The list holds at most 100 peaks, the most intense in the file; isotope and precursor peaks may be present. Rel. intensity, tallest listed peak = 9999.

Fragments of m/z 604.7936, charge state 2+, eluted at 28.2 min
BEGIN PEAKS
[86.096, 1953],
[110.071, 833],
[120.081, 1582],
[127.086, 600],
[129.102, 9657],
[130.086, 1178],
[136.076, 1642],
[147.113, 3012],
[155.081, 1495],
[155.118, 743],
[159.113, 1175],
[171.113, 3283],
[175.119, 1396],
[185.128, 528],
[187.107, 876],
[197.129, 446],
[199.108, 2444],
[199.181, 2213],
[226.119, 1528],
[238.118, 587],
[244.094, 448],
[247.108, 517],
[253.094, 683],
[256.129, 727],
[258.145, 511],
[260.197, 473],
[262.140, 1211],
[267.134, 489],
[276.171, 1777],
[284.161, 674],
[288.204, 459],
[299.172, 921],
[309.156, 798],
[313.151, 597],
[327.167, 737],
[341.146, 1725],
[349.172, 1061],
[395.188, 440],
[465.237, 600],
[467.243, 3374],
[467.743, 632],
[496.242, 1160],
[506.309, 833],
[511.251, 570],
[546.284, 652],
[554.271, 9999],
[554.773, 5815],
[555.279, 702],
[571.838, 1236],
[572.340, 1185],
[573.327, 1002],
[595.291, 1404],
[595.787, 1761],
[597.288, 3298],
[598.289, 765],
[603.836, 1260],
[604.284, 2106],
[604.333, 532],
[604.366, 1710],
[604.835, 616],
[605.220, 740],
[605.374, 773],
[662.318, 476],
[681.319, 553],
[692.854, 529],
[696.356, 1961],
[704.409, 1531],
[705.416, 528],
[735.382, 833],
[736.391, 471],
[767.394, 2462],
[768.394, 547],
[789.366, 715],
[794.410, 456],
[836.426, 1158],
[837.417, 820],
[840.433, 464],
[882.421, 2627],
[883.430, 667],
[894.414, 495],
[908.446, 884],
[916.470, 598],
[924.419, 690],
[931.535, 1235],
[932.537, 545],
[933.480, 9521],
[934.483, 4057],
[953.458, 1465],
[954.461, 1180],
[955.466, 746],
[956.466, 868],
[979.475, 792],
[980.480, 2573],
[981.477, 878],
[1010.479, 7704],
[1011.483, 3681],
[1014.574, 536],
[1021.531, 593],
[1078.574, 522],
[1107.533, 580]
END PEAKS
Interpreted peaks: F immonium = 120.08; y1-H2O = 129.10; y1-NH3 = 130.09; y1 = 147.11; a2 = 171.11; b2 = 199.11; int PGA = 226.12; b3-H2O = 238.12; int GAD = 244.09; b3 = 256.13; y2 = 262.14; a4 = 299.17; b4-H2O = 309.16; b4 = 327.17; int PGAD = 341.15; y3 = 349.17; y4 = 496.24; int PGADAV = 511.25; y11²⁺ = 554.27; y11²⁺+i = 554.77; y11²⁺+2i = 555.28; parent-H2O²⁺ = 595.79; y5 = 597.29; y5+i = 598.29; y6 = 696.36; y7 = 767.39; y7+i = 768.39; y8 = 882.42; y8+i = 883.43; y9 = 953.46; y9+i = 954.46; y9+2i = 955.47; y9+3i = 956.47; y10 = 1010.48; y10+i = 1011.48; y11 = 1107.53
Likeliest peptide: TPGADAVTFSDK
Reliability: secure, 99%
Mods: none
Backbone bonds with an ion: 11 of 11
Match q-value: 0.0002
Neutral mass: 1207.573 Da
Order not fixed by the main ion series: none

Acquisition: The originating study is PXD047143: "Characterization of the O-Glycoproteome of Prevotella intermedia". Organism of origin: Prevotella intermedia ATCC 25611 = DSM 20706. The sample: strain: ATCC 25611. Digestion: trypsin. The mass spectrometer was Orbitrap Fusion Lumos.